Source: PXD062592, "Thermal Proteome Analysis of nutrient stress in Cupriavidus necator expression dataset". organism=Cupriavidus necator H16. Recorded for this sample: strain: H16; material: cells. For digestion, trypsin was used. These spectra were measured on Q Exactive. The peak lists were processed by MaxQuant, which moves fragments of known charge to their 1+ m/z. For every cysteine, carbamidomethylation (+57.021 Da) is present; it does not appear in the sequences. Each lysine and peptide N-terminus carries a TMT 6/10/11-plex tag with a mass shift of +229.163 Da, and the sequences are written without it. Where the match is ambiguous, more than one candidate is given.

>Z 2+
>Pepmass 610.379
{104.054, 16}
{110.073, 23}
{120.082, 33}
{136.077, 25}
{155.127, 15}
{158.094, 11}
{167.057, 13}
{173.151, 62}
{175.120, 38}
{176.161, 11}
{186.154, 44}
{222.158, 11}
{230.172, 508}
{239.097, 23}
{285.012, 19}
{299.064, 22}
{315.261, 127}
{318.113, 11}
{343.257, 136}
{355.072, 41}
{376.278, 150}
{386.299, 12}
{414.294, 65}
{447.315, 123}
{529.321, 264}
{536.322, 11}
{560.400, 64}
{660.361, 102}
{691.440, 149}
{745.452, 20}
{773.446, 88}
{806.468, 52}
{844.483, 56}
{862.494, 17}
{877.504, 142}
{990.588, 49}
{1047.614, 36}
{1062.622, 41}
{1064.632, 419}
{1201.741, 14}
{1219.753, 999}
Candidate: IADMLAK (99%)
Mods: only the fixed ones; Theoretical neutral mass: 1218.7412 Da; Share of listed intensity explained: 76%; Species: Cupriavidus necator; Order not fixed by the main ion series: none
Peak assignments: 376.278 -> y(1)+ | 447.315 -> y(2)+ | 560.400 -> y(3)+ | 691.440 -> y(4)+ | 806.468 -> y(5)+ | 877.504 -> y(6)+ | 343.257 -> b(1)+ | 414.294 -> b(2)+ | 529.321 -> b(3)+ | 660.361 -> b(4)+ | 773.446 -> b(5)+ | 844.483 -> b(6)+ | 315.261 -> a(1)+ | 386.299 -> a(2)+ | 745.452 -> a(5)+ | 1219.753 -> precursor+ | 318.113 -> internal-ADM | 104.054 -> immonium M | 230.172 -> cleaved tag